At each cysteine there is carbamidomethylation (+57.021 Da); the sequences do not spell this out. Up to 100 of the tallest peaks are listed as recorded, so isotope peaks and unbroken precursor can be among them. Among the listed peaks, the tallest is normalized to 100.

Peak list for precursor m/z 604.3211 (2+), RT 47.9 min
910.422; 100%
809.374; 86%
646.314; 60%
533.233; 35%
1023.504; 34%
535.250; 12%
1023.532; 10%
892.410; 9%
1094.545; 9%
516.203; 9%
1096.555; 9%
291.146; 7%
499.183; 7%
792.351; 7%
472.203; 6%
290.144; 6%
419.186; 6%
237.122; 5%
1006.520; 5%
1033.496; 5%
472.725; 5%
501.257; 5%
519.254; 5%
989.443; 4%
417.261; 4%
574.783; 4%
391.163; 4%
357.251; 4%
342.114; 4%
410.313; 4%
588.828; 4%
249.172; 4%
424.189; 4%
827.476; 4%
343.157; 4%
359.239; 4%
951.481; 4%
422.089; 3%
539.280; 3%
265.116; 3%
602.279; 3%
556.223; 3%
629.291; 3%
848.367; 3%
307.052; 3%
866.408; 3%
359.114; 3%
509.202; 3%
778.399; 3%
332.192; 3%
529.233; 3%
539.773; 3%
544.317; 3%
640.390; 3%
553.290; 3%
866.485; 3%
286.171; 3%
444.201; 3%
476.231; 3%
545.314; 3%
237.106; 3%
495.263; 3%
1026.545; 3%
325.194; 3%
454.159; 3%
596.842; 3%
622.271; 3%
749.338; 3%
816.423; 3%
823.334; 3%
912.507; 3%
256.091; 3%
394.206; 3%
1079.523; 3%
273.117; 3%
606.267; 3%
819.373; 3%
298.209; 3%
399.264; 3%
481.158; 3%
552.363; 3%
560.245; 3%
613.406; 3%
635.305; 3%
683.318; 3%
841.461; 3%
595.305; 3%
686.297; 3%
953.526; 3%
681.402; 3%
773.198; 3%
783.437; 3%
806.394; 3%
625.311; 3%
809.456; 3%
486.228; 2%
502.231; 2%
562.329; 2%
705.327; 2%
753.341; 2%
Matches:
1. LALTYINEDR - 0.99
Mods: none
Formula: C53H86N14O18
Calculated monoisotopic mass: 1206.6245 Da
Error: +2.6 ppm
Matched intensity: 59%
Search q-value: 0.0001
Neutral mass: 1206.628 Da
Order taken from the database: none
Peak identities: 237.122 is int TY-CO | 265.116 is int TY | 273.117 is y2-NH3 | 290.144 is y2 | 298.209 is b3 | 399.264 is b4 | 419.186 is y3 | 472.203 is int INED | 516.203 is y4-NH3 | 533.233 is y4 | 544.317 is b5-H2O | 562.329 is b5 | 595.305 is parent-H2O^2 | 629.291 is y5-NH3 | 646.314 is y5 | 792.351 is y6-NH3 | 809.374 is y6 | 892.410 is y7-H2O | 910.422 is y7 | 1023.504 is y8 | 1033.496 is b9 | 1094.545 is y9

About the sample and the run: The enzyme used for digestion was trypsin. Note that the instrument was timsTOF Pro.